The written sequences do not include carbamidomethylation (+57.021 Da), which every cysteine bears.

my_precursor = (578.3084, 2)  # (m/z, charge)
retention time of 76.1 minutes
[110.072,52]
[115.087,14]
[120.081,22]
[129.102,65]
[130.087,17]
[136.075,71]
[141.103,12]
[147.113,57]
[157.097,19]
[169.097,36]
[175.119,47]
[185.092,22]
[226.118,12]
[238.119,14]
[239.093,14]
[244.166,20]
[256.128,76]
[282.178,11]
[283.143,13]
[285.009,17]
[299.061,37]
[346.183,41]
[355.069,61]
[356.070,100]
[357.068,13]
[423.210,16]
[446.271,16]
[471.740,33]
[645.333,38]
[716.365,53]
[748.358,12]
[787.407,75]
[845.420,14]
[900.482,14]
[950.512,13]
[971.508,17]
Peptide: SPALAALADGNR 99%
Modifications: none; Formula: C48H82N16O17; Mass error: -1.8 ppm; Measured neutral mass: 1154.602 Da
Assignments: 256.128 (b3), 787.407 (y8), 716.365 (y7), 175.119 (y1), 346.183 (y3), 645.333 (y6), 185.092 (b2), 157.097 (a2), 971.508 (y10), 238.119 (b3-H2O), 900.482 (y9)

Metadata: Enzyme: trypsin. Tandem mass spectra were obtained on Q Exactive.